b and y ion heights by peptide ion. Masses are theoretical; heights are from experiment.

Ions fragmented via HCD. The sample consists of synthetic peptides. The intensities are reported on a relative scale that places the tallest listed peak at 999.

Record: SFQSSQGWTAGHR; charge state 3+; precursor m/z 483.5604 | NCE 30
pico m/z 175.1190, int. 257 y1
pico m/z 220.6219, int. 31 y4^2+
pico m/z 235.1077, int. 316 b2
pico m/z 271.1457, int. 68 y5^2+
pico m/z 312.1779, int. 92 y2
pico m/z 363.1663, int. 83 b3
pico m/z 369.1993, int. 426 y3
pico m/z 392.6961, int. 102 y7^2+
pico m/z 440.2365, int. 606 y4
pico m/z 456.7254, int. 91 y8^2+
pico m/z 500.2414, int. 136 y9^2+
pico m/z 541.2841, int. 999 y5
pico m/z 543.7574, int. 306 y10^2+
pico m/z 607.7867, int. 185 y11^2+
pico m/z 722.3104, int. 28 b7
pico m/z 727.3634, int. 310 y6
pico m/z 784.3849, int. 804 y7
pico m/z 912.4435, int. 166 y8
pico m/z 999.4755, int. 180 y9
pico m/z 1086.5076, int. 65 y10

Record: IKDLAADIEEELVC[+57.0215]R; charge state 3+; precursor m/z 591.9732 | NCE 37
pico m/z 175.1190, int. 345 y1
pico m/z 217.6126, int. 32 y3^2+
pico m/z 242.1863, int. 91 b2
pico m/z 271.1708, int. 9 b5^2+
pico m/z 274.1547, int. 40 y4^2+
pico m/z 306.6894, int. 6 b6^2+
pico m/z 335.1496, int. 694 y2
pico m/z 357.2133, int. 182 b3
pico m/z 364.2029, int. 74 b7^2+
pico m/z 420.7449, int. 4 b8^2+
pico m/z 434.2180, int. 999 y3
pico m/z 470.2973, int. 77 b4
pico m/z 485.2662, int. 6 b9^2+
pico m/z 541.3344, int. 121 b5
pico m/z 547.3021, int. 810 y4
pico m/z 549.7875, int. 5 b10^2+
pico m/z 612.3715, int. 130 b6
pico m/z 614.3088, int. 156 b11^2+
pico m/z 676.3447, int. 637 y5
pico m/z 727.3985, int. 556 b7
pico m/z 805.3873, int. 659 y6
pico m/z 840.4825, int. 103 b8
pico m/z 934.4299, int. 322 y7
pico m/z 969.5251, int. 46 b9
pico m/z 1047.5139, int. 30 y8
pico m/z 1098.5677, int. 26 b10
pico m/z 1162.5409, int. 19 y9
pico m/z 1227.6104, int. 26 b11
pico m/z 1304.6151, int. 6 y11

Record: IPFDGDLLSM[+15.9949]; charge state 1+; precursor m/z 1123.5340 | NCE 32
pico m/z 166.0532, int. 61 y1
pico m/z 211.1441, int. 126 b2
pico m/z 253.0853, int. 227 y2
pico m/z 358.2125, int. 65 b3
pico m/z 366.1693, int. 90 y3
pico m/z 473.2395, int. 175 b4
pico m/z 479.2534, int. 43 y4
pico m/z 530.2609, int. 41 b5
pico m/z 645.2878, int. 999 b6
pico m/z 651.3018, int. 25 y6
pico m/z 758.3719, int. 690 b7
pico m/z 766.3287, int. 19 y7
pico m/z 871.4560, int. 201 b8
pico m/z 958.4880, int. 47 b9
pico m/z 1010.4500, int. 163 y9

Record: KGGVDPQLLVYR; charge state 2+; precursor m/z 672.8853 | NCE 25
pico m/z 175.1190, int. 65 y1
pico m/z 186.1237, int. 50 b2
pico m/z 243.1452, int. 11 b3
pico m/z 338.1823, int. 54 y2
pico m/z 342.2136, int. 104 b4
pico m/z 398.2216, int. 2 b8^2+
pico m/z 437.2507, int. 53 y3
pico m/z 444.7687, int. 31 y7^2+
pico m/z 454.7636, int. 5 b9^2+
pico m/z 457.2405, int. 999 b5
pico m/z 502.2822, int. 16 y8^2+
pico m/z 504.2979, int. 4 b10^2+
pico m/z 550.3348, int. 46 y4
pico m/z 608.8379, int. 26 y11^2+
pico m/z 663.4188, int. 26 y5
pico m/z 682.3519, int. 16 b7
pico m/z 791.4774, int. 13 y6
pico m/z 795.4359, int. 27 b8
pico m/z 888.5302, int. 965 y7
pico m/z 908.5200, int. 33 b9
pico m/z 1003.5571, int. 126 y8
pico m/z 1007.5884, int. 43 b10
pico m/z 1102.6255, int. 11 y9
pico m/z 1159.6470, int. 56 y10
pico m/z 1170.6517, int. 23 b11
pico m/z 1216.6685, int. 218 y11

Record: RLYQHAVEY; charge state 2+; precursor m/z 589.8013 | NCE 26
pico m/z 182.0812, int. 30 y1
pico m/z 270.1924, int. 7 b2
pico m/z 281.1608, int. 1 b4^2+
pico m/z 311.1237, int. 71 y2
pico m/z 349.6903, int. 340 b5^2+
pico m/z 385.2088, int. 923 b6^2+
pico m/z 410.1922, int. 36 y3
pico m/z 433.2558, int. 18 b3
pico m/z 434.7430, int. 610 b7^2+
pico m/z 481.2293, int. 12 y4
pico m/z 499.2643, int. 999 b8^2+
pico m/z 561.3143, int. 93 b4
pico m/z 618.2882, int. 31 y5
pico m/z 698.3733, int. 97 b5
pico m/z 746.3468, int. 3 y6
pico m/z 769.4104, int. 114 b6
pico m/z 868.4788, int. 120 b7
pico m/z 909.4101, int. 2 y7
pico m/z 997.5214, int. 16 b8
pico m/z 1022.4942, int. 2 y8

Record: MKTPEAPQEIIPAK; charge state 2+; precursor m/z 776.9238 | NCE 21
pico m/z 147.1128, int. 14 y1
pico m/z 260.1427, int. 696 b2
pico m/z 315.2027, int. 623 y3
pico m/z 361.1904, int. 786 b3
pico m/z 428.2867, int. 68 y4
pico m/z 587.2858, int. 29 b5
pico m/z 596.8323, int. 187 y11^2+
pico m/z 647.3561, int. 441 y12^2+
pico m/z 658.3229, int. 127 b6
pico m/z 711.4036, int. 66 y13^2+
pico m/z 895.5247, int. 250 y8
pico m/z 966.5618, int. 115 y9
pico m/z 1095.6045, int. 18 y10
pico m/z 1125.5609, int. 30 b10
pico m/z 1192.6572, int. 999 y11
pico m/z 1238.6449, int. 386 b11
pico m/z 1293.7048, int. 440 y12

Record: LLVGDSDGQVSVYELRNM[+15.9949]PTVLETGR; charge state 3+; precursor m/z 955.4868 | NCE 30
pico m/z 175.1190, int. 140 y1
pico m/z 227.1754, int. 999 b2
pico m/z 326.2438, int. 104 b3
pico m/z 333.1881, int. 140 y3
pico m/z 645.3351, int. 58 y11^2+
pico m/z 700.3512, int. 62 b7
pico m/z 701.8772, int. 101 y12^2+
pico m/z 766.3985, int. 73 y13^2+
pico m/z 847.9302, int. 297 y14^2+
pico m/z 872.4836, int. 89 y8
pico m/z 897.4644, int. 144 y15^2+
pico m/z 940.9803, int. 735 y16^2+
pico m/z 990.5146, int. 382 y17^2+
pico m/z 1045.5148, int. 80 b19^2+
pico m/z 1054.5438, int. 91 y18^2+
pico m/z 1083.0546, int. 369 y19^2+
pico m/z 1140.5681, int. 245 y20^2+
pico m/z 1184.0841, int. 268 y21^2+
pico m/z 1241.5975, int. 208 y22^2+
pico m/z 1270.1083, int. 667 y23^2+
pico m/z 1319.6425, int. 399 y24^2+

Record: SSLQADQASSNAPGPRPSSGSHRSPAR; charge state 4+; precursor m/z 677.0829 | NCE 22
pico m/z 175.0713, int. 20 b2
pico m/z 288.1554, int. 49 b3
pico m/z 416.2140, int. 191 b4
pico m/z 487.2511, int. 177 b5
pico m/z 515.9379, int. 117 y15^3+
pico m/z 539.6170, int. 45 y16^3+
pico m/z 577.6313, int. 67 y17^3+
pico m/z 602.2780, int. 95 b6
pico m/z 606.6420, int. 141 y18^3+
pico m/z 635.6526, int. 582 y19^3+
pico m/z 659.3317, int. 689 y20^3+
pico m/z 702.0179, int. 379 y21^3+
pico m/z 730.3366, int. 84 b7
pico m/z 740.3602, int. 893 y22^3+
pico m/z 764.0392, int. 999 y23^3+
pico m/z 801.3737, int. 130 b8
pico m/z 806.7254, int. 298 y24^3+
pico m/z 844.4042, int. 25 b26^3+
pico m/z 844.4201, int. 25 y25^3+
pico m/z 888.4058, int. 20 b9

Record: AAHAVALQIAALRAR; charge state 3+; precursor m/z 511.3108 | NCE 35
pico m/z 143.0815, int. 33 b2
pico m/z 175.1190, int. 167 y1
pico m/z 201.6322, int. 2 y3^2+
pico m/z 246.1561, int. 38 y2
pico m/z 258.1743, int. 5 y4^2+
pico m/z 280.1404, int. 580 b3
pico m/z 293.6928, int. 14 y5^2+
pico m/z 317.6872, int. 8 b7^2+
pico m/z 329.2114, int. 30 y6^2+
pico m/z 351.1775, int. 183 b4
pico m/z 381.7165, int. 12 b8^2+
pico m/z 385.7534, int. 30 y7^2+
pico m/z 402.2572, int. 23 y3
pico m/z 438.2585, int. 4 b9^2+
pico m/z 449.7827, int. 75 y8^2+
pico m/z 450.2459, int. 38 b5
pico m/z 506.3247, int. 122 y9^2+
pico m/z 515.3412, int. 13 y4
pico m/z 521.2831, int. 36 b6
pico m/z 541.8433, int. 394 y10^2+
pico m/z 586.3784, int. 32 y5
pico m/z 591.3775, int. 656 y11^2+
pico m/z 626.8961, int. 999 y12^2+
pico m/z 634.3671, int. 21 b7
pico m/z 643.8882, int. 2 b13^2+
pico m/z 695.4255, int. 89 y13^2+
pico m/z 730.9440, int. 11 y14^2+
pico m/z 762.4257, int. 14 b8
pico m/z 770.4995, int. 33 y7
pico m/z 898.5581, int. 20 y8
pico m/z 1011.6422, int. 8 y9
pico m/z 1082.6793, int. 8 y10
pico m/z 1181.7477, int. 2 y11